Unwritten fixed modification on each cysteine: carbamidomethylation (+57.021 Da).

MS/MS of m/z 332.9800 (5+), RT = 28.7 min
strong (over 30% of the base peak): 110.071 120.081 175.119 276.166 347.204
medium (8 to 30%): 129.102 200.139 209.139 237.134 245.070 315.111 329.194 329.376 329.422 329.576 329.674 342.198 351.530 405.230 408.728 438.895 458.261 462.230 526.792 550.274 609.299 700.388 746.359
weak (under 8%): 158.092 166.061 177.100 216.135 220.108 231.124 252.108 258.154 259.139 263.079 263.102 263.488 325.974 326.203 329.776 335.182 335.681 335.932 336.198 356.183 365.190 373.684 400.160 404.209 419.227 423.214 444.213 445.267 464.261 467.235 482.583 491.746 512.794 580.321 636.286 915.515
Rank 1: SKHNIVHVHFDATR [0.99]
Modified residues: none
Error: +2.6 ppm
Protein's organism: Homo sapiens
Order not shown by the fragments: S1-K2
Assigned peaks: 175.12: y1, 276.17: y2, 347.20: y3, 462.23: y4, 609.30: y5, 746.36: y6, 373.68: y6^2, 423.21: y7^2, 491.75: y8^2, 482.58: y12^3, 216.14: b2, 177.10: b3^2, 467.24: b4, 580.32: b5, 408.73: b7^2, 915.52: b8, 458.26: b8^2, 526.79: b9^2, 351.53: b9^3, 438.90: b11^3, 158.09: y1-NH3, 258.15: y2-H2O, 259.14: y2-NH3, 329.19: y3-H2O, 335.18: b3-H2O, 329.38: prec-H2O^5, 329.58: prec-NH3^5, 209.14: int. VH-CO, 237.13: int. VH, 252.11: int. HN, 263.10: int. FD, 365.19: int. HNI, 400.16: int. HFD, 464.26: int. HNIV, 110.07: imm H, 120.08: imm F, 329.78: prec-NH3^5 isotope

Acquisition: The sample under study is from Homo sapiens. For these spectra the fragmentation method was HCD.